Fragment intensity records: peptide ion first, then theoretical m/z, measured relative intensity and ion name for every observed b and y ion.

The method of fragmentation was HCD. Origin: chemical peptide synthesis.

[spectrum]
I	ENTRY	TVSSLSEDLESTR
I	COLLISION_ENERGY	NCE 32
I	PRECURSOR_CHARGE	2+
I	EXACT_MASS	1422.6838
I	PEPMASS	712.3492
m/z	relative abundance (%)	label
175.1190	4	y1
201.1234	47	b2
276.1666	3	y2
288.1554	11	b3
363.1987	13	y3
375.1874	5	b4
488.2715	1	b5
492.2412	9	y4
525.2591	2	y9++
568.7751	1	y10++
575.3035	1	b6
605.3253	20	y5
612.2911	1	y11++
720.3522	20	y6
849.3948	22	y7
936.4269	89	y8
1049.5110	21	y9
1136.5430	23	y10
1223.5750	100	y11
1322.6434	1	y12

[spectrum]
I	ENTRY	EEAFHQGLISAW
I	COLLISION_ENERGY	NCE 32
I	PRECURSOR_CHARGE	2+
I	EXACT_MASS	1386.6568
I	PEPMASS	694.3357
m/z	relative abundance (%)	label
205.0972	100	y1
259.0925	5	b2
276.1343	34	y2
330.1296	2	b3
363.1663	5	y3
456.7141	2	b8++
476.2504	2	y4
614.2569	13	b5
742.3155	17	b6
799.3369	19	b7
912.4210	50	b8
1025.5051	25	b9
1112.5371	12	b10
1129.5789	2	y10
1183.5742	8	b11

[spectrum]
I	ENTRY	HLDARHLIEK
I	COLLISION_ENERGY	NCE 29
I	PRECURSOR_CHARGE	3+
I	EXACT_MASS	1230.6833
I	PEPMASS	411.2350
m/z	relative abundance (%)	label
147.1128	52	y1
251.1503	42	b2
276.1554	22	y2
297.1613	9	b5++
365.6908	45	b6++
366.1772	42	b3
389.2395	6	y3
422.2328	100	b7++
433.7640	74	y7++
437.2143	1	b4
478.7749	33	b8++
491.2774	19	y8++
502.3235	4	y4
543.2961	35	b9++
547.8195	29	y9++
593.3154	17	b5
639.3824	4	y5
730.3743	15	b6
843.4584	8	b7

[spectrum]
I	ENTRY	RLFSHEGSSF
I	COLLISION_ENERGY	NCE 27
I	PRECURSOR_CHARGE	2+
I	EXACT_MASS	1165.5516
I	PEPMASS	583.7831
m/z	relative abundance (%)	label
166.0863	15	y1
253.1183	33	y2
270.1924	4	b2
321.1795	21	b5++
340.1503	6	y3
385.7008	56	b6++
397.1718	5	y4
414.2116	79	b7++
417.2609	12	b3
457.7276	100	b8++
501.2436	83	b9++
504.2929	13	b4
526.2144	16	y5
641.3518	67	b5
663.2733	10	y6
750.3053	9	y7
770.3944	42	b6
827.4158	17	b7
897.3737	4	y8
914.4479	16	b8
1001.4799	5	b9
1010.4578	2	y9

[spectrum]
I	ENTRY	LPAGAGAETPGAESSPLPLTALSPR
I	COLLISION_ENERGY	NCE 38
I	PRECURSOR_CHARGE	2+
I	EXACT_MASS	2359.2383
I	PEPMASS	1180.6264
m/z	relative abundance (%)	label
175.1190	12	y1
211.1441	22	b2
272.1717	21	y2
282.1812	6	b3
339.2027	15	b4
359.2037	17	y3
410.2398	10	b5
467.2613	10	b6
472.2878	9	y4
538.2984	12	b7
543.3250	18	y5
644.3726	14	y6
667.3409	16	b8
757.4567	4	y7
768.3887	9	b9
796.9358	3	y16++
854.5094	55	y8
967.5935	4	y9
1064.6462	47	y10
1151.6783	17	y11
1238.7103	33	y12
1367.7529	17	y13
1438.7900	9	y14
1495.8115	16	y15
1592.8643	100	y16
1693.9119	13	y17
1822.9545	6	y18
1951.0131	5	y20

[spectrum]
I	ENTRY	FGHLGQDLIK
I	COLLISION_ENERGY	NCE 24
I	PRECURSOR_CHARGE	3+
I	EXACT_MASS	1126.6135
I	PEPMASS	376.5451
m/z	relative abundance (%)	label
147.1128	30	y1
187.1441	4	y3++
205.0972	5	b2
256.6344	4	b5++
260.1969	18	y2
308.6869	4	y5++
320.6637	4	b6++
337.1976	3	y6++
342.1561	16	b3
373.2809	15	y3
378.1772	17	b7++
393.7396	5	y7++
434.7192	3	b8++
455.2401	5	b4
462.2691	3	y8++
488.3079	30	y4
490.7798	100	y9++
512.2616	8	b5
616.3665	3	y5
640.3202	3	b6
673.3879	14	y6
755.3471	13	b7
786.4720	10	y7
868.4312	11	b8

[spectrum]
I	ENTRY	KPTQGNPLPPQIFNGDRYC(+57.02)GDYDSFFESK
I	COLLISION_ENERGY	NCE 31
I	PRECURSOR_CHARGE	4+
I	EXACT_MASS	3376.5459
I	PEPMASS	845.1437
m/z	relative abundance (%)	label
147.1128	9	y1
226.1550	8	b2
234.1448	26	y2
313.6665	14	b6++
362.1928	21	b7++
363.1874	9	y3
418.7349	3	b8++
510.2558	13	y4
626.3256	100	b6
657.3243	2	y5
723.3784	4	b7
744.3563	18	y6
815.6866	4	y20+++
836.4625	82	b8
848.0375	56	y21+++
980.3943	7	y16++
1022.4465	13	y8
1053.9286	14	y17++
1110.4706	9	y18++
1223.0262	19	y20++
1271.5526	43	y21++